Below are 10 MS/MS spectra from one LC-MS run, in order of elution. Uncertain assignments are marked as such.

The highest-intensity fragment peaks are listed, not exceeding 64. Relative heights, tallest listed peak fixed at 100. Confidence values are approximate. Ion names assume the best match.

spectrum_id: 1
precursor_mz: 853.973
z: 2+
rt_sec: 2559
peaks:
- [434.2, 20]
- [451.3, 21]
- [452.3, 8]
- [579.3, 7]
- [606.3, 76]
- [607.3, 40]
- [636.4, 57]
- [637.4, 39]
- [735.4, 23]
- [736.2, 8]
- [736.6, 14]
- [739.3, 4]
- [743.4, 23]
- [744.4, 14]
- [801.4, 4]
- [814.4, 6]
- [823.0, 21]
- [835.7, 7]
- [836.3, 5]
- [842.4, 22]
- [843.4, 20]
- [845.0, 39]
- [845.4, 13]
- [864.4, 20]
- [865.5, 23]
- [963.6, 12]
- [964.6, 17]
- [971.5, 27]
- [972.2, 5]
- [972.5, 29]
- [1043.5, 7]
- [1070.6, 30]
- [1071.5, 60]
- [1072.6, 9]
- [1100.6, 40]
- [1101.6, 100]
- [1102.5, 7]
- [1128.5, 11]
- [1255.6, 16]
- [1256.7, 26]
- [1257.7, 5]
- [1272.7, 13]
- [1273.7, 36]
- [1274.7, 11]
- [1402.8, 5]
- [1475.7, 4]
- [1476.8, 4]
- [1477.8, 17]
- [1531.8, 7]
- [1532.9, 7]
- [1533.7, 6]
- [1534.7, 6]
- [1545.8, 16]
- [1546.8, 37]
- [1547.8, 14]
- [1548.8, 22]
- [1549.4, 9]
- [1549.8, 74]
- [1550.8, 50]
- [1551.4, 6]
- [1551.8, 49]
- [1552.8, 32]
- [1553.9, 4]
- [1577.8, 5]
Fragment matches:
- y1 +K(+304.21), 451.3
- y2 +Q, 579.3
- y3 +G, 636.4
- y4 +V, 735.4
- y5 +E, 864.4
- y6 +V, 963.6
- y7 +H, 1100.6
- y9 +GD, 1272.7
- b1 +(+304.21)-E, 434.2
- b3 +GD, 606.3
- b4 +H, 743.4
- b5 +V, 842.4
- b6 +E, 971.5
- b7 +V, 1070.6
- b9 +GQ, 1255.6
- a5, 814.4
- parent-H2O++, 845.0
- y1 isotope, 452.3
- b3 isotope, 607.3
- y4 isotope, 736.2
- b4 isotope, 744.4
Candidate: (+304.21)-EGDHVEVGQK(+304.21) with an M+1 precursor (very high)
Residues whose order the peaks leave open: G2-D3

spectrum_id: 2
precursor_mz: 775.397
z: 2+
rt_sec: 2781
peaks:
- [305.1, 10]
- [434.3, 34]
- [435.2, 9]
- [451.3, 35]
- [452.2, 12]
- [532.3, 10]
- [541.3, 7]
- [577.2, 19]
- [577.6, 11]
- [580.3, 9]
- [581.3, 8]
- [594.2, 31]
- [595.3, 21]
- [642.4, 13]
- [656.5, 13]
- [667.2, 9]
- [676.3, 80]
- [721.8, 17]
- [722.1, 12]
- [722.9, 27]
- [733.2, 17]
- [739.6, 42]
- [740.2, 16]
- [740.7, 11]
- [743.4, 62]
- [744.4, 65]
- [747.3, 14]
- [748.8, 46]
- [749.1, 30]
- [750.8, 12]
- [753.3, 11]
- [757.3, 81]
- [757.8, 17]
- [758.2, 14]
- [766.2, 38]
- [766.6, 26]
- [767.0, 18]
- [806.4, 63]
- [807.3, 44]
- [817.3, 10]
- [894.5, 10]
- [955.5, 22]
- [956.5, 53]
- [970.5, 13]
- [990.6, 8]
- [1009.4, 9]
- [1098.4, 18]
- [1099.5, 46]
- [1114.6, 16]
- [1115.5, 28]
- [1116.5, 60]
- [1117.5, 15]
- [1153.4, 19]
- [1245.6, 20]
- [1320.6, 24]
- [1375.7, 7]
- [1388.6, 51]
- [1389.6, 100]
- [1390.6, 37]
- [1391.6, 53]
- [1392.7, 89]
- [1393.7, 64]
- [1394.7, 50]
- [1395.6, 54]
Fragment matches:
- y1 +K(+304.21), 451.3
- y2 +E, 580.3
- y3 +Y, 743.4
- y5 +PD, 955.5
- y6 +C(+57.02), 1115.5
- b1 +(+304.21)-E, 434.3
- b2 +C(+57.02), 594.2
- b4 +PD, 806.4
- b6 +YE, 1098.4
- parent-H2O++, 766.2
- b1 isotope, 435.2
- y1 isotope, 452.2
Candidate: (+304.21)-EC(+57.02)PDYEK(+304.21) with an M+1 precursor (moderate)

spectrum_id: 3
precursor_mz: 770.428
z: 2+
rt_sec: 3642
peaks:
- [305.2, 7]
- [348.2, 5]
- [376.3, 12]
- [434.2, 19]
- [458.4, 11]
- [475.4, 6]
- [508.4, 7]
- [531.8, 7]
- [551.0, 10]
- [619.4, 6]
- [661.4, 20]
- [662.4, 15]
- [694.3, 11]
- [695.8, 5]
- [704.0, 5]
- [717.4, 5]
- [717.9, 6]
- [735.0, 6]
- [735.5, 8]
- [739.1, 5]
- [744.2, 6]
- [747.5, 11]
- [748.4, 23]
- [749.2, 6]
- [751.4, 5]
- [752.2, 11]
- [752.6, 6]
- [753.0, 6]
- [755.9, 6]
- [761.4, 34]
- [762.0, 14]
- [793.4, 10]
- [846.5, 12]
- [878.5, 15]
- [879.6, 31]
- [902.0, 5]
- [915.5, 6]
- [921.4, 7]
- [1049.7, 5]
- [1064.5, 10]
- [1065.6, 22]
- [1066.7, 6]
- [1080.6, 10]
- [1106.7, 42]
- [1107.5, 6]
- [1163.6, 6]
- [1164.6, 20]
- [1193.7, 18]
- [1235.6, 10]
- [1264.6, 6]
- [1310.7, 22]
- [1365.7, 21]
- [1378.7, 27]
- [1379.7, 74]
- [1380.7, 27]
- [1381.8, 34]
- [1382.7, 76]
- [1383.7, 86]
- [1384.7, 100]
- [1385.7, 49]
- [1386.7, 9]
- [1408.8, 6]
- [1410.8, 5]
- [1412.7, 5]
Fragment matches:
- y6, 694.3
- y8 +PS, 878.5
- y10 +GE, 1064.5
- y11 +V, 1163.6
- b1 +(+304.21)-A, 376.3
- b2 +V, 475.4
- b4 +GE, 661.4
- a1, 348.2
- parent-H2O++, 761.4
Candidate: (+304.21)-AVGEPSTTAFVR with an M+1 precursor (very low); or (+304.21)-LGWTRFNWR (very low)
More than one peptide fits the precursor and some of the fragments.

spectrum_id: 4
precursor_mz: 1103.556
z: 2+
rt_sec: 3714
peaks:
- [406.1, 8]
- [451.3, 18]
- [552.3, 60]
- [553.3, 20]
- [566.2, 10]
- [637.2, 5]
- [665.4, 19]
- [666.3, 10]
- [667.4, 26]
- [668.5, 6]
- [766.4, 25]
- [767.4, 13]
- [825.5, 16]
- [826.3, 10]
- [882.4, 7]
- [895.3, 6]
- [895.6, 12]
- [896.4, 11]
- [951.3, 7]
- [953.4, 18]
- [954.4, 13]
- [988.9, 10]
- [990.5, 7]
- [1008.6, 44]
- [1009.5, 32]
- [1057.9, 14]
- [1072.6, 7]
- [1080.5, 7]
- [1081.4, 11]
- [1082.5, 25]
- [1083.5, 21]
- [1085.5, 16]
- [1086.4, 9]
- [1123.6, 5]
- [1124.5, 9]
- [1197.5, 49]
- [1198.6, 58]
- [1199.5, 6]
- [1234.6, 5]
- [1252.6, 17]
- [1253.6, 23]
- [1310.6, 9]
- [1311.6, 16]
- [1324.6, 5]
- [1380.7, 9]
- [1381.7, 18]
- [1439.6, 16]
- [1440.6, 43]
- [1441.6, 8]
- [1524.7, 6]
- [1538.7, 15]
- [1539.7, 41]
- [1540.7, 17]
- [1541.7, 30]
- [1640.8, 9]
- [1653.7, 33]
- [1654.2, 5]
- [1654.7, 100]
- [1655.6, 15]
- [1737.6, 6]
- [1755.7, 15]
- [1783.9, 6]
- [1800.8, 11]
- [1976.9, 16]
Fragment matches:
- y1 +K(+304.21), 451.3
- y2 +T, 552.3
- y3 +D, 667.4
- y4 +V, 766.4
- y5 +E, 895.6
- y6 +L, 1008.6
- y7 +D, 1123.6
- y8 +E, 1252.6
- y10 +GA, 1380.7
- y11 +C(+57.02), 1540.7
- b1 +(+304.21)-T, 406.1
- b2 +C(+57.02), 566.2
- b3 +V, 665.4
- b4 +C(+57.02), 825.5
- b5 +G, 882.4
- b6 +A, 953.4
- b7 +E, 1082.5
- b8 +D, 1197.5
- b9 +L, 1310.6
- b10 +E, 1439.6
- b11 +V, 1538.7
- b12 +D, 1653.7
- y6-H2O, 990.5
- y8-H2O, 1234.6
- a3, 637.2
- y2 isotope, 553.3
- b3 isotope, 666.3
- y3 isotope, 668.5
- y4 isotope, 767.4
- b4 isotope, 826.3
- b6 isotope, 954.4
- y6 isotope, 1009.5
- b7 isotope, 1083.5
Candidate: (+304.21)-TC(+57.02)VC(+57.02)GAEDLEVDTK(+304.21) with an M+1 precursor (very high)
Residues whose order the peaks leave open: none

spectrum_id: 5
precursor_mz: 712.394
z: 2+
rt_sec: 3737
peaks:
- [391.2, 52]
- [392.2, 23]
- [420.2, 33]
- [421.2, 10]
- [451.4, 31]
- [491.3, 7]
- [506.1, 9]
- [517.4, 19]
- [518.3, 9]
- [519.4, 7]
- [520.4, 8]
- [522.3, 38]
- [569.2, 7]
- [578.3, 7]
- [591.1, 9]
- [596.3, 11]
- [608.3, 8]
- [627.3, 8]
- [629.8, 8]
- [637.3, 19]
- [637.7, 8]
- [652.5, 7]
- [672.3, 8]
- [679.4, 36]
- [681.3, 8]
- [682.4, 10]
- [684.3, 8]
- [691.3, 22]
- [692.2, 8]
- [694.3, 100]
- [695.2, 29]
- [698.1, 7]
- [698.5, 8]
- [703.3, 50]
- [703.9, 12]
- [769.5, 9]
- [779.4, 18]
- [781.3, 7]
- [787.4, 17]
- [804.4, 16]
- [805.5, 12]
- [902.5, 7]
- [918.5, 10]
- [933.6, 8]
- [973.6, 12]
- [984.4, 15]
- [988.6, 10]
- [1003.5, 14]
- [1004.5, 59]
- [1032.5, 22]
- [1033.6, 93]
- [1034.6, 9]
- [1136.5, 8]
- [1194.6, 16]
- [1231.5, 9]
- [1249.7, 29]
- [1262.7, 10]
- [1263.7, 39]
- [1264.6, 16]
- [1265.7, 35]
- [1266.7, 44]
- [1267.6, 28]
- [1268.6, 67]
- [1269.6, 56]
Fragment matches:
- y3 +SER, 391.2
- y4 +D, 506.1
- y9, 1003.5
- b1 +(+304.21)-D, 420.2
- b2 +A, 491.3
- b4 +TV, 691.3
- b5 +L, 804.4
- b7 +LD, 1032.5
- parent-H2O++, 703.3
- b1 isotope, 421.2
- b4 isotope, 692.2
Candidate: (+304.21)-DATVLLDSER with an M+1 precursor (moderate); or (+304.21)-SNNTHDK(+304.21) (very low)
More than one peptide fits the precursor and some of the fragments.

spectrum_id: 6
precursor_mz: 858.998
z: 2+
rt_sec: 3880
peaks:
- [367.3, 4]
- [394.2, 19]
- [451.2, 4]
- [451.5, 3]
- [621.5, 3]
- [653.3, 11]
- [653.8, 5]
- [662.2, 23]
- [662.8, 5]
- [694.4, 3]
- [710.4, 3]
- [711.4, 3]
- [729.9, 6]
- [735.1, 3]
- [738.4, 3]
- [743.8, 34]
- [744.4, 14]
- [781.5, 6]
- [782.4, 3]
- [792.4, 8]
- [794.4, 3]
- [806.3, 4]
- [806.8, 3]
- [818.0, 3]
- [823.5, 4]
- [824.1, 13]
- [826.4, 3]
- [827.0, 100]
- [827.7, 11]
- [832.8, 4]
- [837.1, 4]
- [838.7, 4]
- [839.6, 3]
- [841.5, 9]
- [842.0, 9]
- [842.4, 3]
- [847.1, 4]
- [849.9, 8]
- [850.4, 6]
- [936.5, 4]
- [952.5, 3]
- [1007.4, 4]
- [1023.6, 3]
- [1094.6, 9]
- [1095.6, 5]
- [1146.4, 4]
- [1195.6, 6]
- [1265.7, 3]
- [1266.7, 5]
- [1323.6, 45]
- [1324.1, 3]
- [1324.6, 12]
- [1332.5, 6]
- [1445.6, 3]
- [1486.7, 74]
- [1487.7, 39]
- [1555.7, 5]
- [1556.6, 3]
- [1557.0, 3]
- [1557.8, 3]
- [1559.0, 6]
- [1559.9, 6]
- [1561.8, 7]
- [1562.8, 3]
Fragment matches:
- y1 +K(+304.21), 451.2
- y4 +TGT, 710.4
- y5 +A, 781.5
- b3 +(+304.21)-M(+15.99)EL, 694.4
- b10, 1265.7
- a5, 794.4
- y5 isotope, 782.4
Candidate: (+304.21)-M(+15.99)ELAGIATGTK(+304.21) with an M+1 precursor (very low); or (+304.21)-NEYLGARSAK(+304.21) (very low)
More than one peptide fits the precursor and some of the fragments.

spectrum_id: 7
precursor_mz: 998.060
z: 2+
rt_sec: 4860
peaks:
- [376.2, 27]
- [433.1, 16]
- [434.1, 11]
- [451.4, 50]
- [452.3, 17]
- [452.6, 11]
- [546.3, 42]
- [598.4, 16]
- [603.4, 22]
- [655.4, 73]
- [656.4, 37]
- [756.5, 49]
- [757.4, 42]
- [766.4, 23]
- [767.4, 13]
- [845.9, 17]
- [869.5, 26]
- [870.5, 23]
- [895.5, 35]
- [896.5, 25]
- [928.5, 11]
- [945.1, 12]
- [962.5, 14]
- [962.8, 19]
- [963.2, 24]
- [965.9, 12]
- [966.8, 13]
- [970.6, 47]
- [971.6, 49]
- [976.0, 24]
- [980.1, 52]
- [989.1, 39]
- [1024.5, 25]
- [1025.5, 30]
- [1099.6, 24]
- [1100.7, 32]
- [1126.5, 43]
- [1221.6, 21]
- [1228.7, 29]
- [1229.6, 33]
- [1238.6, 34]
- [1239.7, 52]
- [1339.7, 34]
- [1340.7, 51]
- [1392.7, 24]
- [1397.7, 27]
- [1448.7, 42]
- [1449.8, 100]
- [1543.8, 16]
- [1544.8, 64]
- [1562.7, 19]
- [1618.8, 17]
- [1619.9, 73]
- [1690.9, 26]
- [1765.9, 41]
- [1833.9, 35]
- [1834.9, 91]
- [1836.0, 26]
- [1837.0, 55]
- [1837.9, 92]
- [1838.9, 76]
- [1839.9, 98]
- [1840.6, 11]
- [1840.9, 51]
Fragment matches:
- y1 +K(+304.21), 451.4
- y2 +F, 598.4
- y3 +G, 655.4
- y4 +T, 756.5
- y5 +L, 869.5
- y6 +T, 970.6
- y7 +E, 1099.6
- y8 +E, 1228.7
- y10 +GY, 1448.7
- y12 +GL, 1618.8
- b1 +(+304.21)-A, 376.2
- b3 +GL, 546.3
- b4 +G, 603.4
- b5 +Y, 766.4
- b6 +E, 895.5
- b7 +E, 1024.5
- b9 +TL, 1238.6
- b10 +T, 1339.7
- b12 +GF, 1543.8
- y1 isotope, 452.3
- y3 isotope, 656.4
- b5 isotope, 767.4
- b6 isotope, 896.5
Candidate: (+304.21)-AGLGYEETLTGFK(+304.21) with an M+1 precursor (very high)
Residues whose order the peaks leave open: G2-L3

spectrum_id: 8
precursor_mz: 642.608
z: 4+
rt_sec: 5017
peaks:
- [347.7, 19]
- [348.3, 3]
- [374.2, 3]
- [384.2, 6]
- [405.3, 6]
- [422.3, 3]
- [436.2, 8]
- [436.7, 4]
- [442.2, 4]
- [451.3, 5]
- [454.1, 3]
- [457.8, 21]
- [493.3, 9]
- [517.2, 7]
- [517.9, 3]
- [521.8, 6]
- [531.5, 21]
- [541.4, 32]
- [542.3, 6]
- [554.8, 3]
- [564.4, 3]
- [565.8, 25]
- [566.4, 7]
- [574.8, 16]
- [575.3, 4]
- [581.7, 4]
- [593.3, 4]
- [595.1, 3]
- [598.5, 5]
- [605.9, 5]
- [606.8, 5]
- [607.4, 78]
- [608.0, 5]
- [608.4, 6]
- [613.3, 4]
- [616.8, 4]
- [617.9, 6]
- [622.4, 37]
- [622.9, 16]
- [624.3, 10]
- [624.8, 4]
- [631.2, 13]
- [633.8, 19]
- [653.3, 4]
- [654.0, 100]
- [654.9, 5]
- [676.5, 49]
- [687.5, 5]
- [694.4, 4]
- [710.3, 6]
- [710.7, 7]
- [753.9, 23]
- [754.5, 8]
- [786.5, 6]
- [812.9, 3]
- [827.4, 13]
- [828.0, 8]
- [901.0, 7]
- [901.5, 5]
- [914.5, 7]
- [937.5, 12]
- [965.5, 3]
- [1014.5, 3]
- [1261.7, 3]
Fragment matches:
- y1 +K(+304.21), 451.3
- y2 +R, 607.4
- y3 +S, 694.4
- y3++, 347.7
- y9++, 654.0
- y10++ +L, 710.7
- y11++ +S, 753.9
- y12++ +F, 827.4
- y13++ +F, 901.0
- y14++ +E, 965.5
- b1 +(+304.21)-H, 442.2
- b2 +V, 541.4
- b5 +PEF, 914.5
- b5++, 457.8
- b6++ +F, 531.5
- b7++ +S, 574.8
- b8 +L, 1261.7
- b8++, 631.2
- b14++, 937.5
- b8-H2O++, 622.4
- y15+++ or y3-H2O, 676.5
- b2 isotope, 542.3
Candidate: (+304.21)-HVPEFFSLPTAIDN(+0.98)SRK(+304.21) (very high)
Residues whose order the peaks leave open: P9-N14

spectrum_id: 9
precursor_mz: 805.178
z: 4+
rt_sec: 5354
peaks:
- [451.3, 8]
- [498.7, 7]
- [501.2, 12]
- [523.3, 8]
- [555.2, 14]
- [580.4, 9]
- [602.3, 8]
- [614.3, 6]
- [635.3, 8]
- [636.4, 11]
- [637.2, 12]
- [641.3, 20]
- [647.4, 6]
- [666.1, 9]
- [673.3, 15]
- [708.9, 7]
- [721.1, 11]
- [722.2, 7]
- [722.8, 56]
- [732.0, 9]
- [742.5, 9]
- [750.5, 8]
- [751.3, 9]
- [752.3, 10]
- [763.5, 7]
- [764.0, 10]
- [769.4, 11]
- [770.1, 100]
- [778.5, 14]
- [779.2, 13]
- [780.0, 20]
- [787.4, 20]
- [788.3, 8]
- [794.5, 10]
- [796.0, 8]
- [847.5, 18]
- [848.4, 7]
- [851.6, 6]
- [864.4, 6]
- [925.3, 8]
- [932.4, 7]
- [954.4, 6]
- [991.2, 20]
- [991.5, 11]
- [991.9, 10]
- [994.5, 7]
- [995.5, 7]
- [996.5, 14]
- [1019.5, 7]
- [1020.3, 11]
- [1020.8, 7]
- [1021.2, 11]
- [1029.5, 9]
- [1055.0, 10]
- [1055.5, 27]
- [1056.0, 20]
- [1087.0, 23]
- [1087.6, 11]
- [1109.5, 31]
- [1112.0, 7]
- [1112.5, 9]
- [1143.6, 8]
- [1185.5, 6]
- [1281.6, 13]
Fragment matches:
- y5, 666.1
- y6 +Q, 794.5
- y9++ +DIH, 580.4
- y15++, 1055.5
- b4, 647.4
- b6 +AE, 847.5
- b7 +F, 994.5
- b14++, 1029.5
- b15++ +D, 1087.0
- b21+++, 991.2
- b6 isotope, 848.4
Candidate: (+304.21)-AGLTAEFISDSIK(+304.21)DDIHQQYEAR with an M+2 precursor (high)
Residues whose order the peaks leave open: A1-T4, A5-E6, S9-D14, I16-H17, Q19-E21, A22-R23

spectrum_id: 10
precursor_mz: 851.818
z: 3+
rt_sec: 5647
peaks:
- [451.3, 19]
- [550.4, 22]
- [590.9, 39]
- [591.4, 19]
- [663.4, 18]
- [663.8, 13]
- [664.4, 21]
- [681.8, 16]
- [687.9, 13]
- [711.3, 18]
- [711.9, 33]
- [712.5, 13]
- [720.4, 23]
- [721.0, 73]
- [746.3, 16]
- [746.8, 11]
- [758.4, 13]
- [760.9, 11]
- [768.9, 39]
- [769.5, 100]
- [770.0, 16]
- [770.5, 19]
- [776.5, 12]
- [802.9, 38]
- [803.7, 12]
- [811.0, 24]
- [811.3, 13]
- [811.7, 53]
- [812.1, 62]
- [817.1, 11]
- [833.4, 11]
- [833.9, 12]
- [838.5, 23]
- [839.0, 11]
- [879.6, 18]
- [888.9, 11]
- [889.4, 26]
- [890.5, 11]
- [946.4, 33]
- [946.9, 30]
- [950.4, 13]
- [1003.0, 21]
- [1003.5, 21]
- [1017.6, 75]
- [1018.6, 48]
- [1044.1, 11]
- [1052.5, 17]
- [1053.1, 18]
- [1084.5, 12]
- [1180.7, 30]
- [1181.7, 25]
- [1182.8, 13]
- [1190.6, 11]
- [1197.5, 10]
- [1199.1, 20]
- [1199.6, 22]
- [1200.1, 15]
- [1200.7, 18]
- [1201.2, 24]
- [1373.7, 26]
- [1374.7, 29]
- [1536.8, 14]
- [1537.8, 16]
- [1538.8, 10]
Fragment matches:
- y6, 769.5
- y10, 1180.7
- y10++, 590.9
- y13++ +DGS, 720.4
- y14 +P, 1536.8
- y14++, 768.9
- y15++ +Q, 833.4
- b5, 776.5
- b7 +IQ, 1017.6
- b11, 1373.7
- b11++, 687.9
- y7-H2O, 838.5
- b5-H2O, 758.4
- b6 or y16++, 889.4
- b7 isotope, 1018.6
- y10 isotope, 1181.7
- y14 isotope, 1537.8
Candidate: (+304.21)-ISVATIQPDGSPQVSPVWVLR (high)
Cleavage: one end was not made by the enzyme
Residues whose order the peaks leave open: I1-T5, D9-S11, P12-S15, P16-R21

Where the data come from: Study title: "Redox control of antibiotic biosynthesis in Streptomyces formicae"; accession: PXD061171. The origin of the sample is Streptomyces formicae. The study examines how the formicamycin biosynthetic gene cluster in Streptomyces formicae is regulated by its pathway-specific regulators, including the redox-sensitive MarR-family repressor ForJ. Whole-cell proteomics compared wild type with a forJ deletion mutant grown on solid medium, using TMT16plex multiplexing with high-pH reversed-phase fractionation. Sample conditions: material: whole-cell biomass; medium: SFM agar; time: 5 days growth. The digestion used trypsin. Fragment spectra were generated by CID and measured on Orbitrap Eclipse. Low-resolution MS/MS; allow 0.5 m/z on fragment masses.